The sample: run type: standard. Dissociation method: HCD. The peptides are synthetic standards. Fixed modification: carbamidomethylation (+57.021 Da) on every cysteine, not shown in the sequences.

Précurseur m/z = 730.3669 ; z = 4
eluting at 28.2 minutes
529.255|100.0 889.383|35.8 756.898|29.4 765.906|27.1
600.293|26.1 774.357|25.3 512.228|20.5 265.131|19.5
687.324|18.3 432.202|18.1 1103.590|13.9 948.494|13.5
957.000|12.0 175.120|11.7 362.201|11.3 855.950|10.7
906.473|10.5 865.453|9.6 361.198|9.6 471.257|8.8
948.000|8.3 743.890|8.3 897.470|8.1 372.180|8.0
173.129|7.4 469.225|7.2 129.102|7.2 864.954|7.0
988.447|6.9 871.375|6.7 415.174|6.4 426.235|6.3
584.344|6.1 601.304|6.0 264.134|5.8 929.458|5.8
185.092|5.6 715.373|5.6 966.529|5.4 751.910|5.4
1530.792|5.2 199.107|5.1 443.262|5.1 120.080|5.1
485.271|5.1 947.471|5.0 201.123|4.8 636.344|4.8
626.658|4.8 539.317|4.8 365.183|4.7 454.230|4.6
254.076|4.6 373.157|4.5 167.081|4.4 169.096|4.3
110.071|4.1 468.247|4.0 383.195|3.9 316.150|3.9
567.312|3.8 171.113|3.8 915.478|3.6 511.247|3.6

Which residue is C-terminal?
Arginine, R.

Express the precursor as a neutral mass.
Using (m/z − 1.00728) × 4, the mass is 2917.438 Da.

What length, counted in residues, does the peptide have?
Length: 28 residues.

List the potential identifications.
VGSNLLPERHPATGTPTTTVDSSAPPCR
Certainty: 99%

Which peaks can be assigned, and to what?
110.071 immonium H, 129.102 a2, 169.096 internal-PA, 171.113 internal-TP-CO, 173.129 internal-TV-CO, 175.120 y1, 199.107 internal-TP, 201.123 internal-TV, 265.131 y4++, 316.150 internal-TVD, 415.174 y3-NH3, 432.202 y3, 443.262 a5, 454.230 b5-NH3, 471.257 b5, 511.247 y4-H2O, 512.228 y4-NH3, 529.255 y4, 567.312 b6-NH3, 584.344 b6, 600.293 y5, 636.344 b12++, 687.324 y6, 715.373 b14++, 756.898 b15-H2O++, 765.906 b15++, 774.357 y7, 855.950 b17-H2O++, 864.954 b17++, 865.453 b17++ isotope, 871.375 y8-H2O, 889.383 y8, 906.473 b18-H2O++, 915.478 b18++, 957.000 b19-H2O++, 966.529 b9, 988.447 y9, 1103.590 b10, 1530.792 b15

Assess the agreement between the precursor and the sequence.
Taking 730.3661 as the calculated m/z, the error equals +1.1 ppm.

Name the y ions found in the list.
y1, y3, y4, y5, y6, y7, y8 and y9.

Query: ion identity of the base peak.
That peak, m/z 529.255, is y4: the last 4 residues (PPCR), charge 1+.

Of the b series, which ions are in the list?
b5, b6, b9, b10, b12, b14, b15, b17 and b18.